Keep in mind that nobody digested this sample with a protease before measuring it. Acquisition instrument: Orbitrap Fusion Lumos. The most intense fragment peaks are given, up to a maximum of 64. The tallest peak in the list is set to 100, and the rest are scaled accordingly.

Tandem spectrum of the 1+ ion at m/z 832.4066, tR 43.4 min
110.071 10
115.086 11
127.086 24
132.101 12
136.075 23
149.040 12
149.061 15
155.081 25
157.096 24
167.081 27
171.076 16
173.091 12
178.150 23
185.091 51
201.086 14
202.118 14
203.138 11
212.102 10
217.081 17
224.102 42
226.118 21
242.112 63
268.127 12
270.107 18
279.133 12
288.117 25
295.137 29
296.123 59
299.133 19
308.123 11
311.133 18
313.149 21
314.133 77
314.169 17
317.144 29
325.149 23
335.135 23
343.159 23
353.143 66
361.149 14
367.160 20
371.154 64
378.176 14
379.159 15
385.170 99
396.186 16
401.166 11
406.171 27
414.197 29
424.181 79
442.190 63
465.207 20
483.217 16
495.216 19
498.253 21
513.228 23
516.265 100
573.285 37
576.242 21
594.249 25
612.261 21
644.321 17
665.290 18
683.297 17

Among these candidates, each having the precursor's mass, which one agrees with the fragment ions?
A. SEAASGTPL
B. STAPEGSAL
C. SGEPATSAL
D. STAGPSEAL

D. Matched b and y ions per candidate: 3 for A, 4 for B, 4 for C and 7 for D.

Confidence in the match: 99%
Fragment matches:
ion	m/z
y1	132.101
y2	203.138
y5	516.265
y6	573.285
y7	644.321
b4	317.144
b5	414.197
y3-18	314.169
y5-18	498.253
b4-18	299.133
b5-18	396.186
b6-18	483.217
b7-18	612.261
b8-18	683.297